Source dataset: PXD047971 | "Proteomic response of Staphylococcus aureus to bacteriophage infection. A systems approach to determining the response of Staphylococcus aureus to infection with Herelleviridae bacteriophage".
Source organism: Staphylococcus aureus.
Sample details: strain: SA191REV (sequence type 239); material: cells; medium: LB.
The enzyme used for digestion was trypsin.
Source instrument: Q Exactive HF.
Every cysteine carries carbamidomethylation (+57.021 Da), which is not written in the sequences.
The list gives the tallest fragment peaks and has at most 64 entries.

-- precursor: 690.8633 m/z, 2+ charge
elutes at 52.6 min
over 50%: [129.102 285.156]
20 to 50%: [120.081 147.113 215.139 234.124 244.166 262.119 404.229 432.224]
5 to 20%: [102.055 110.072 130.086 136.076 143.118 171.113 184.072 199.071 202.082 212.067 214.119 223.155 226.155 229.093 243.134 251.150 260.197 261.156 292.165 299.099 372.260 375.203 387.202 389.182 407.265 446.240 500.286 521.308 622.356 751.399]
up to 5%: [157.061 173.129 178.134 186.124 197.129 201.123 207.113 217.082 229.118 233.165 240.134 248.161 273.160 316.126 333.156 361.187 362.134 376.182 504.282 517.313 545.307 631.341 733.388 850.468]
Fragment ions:
y1	147.113
y3	261.156
y4	376.182
y7	631.341
b2	251.150
y1-18	129.102
y1-17	130.086
y2-18	186.124
a2	223.155
immonium H	110.072
Proposed peptides:
#1 HIGNGASIAAIDGGK (prob. 0.50)
#2 something unlisted (prob. 0.50)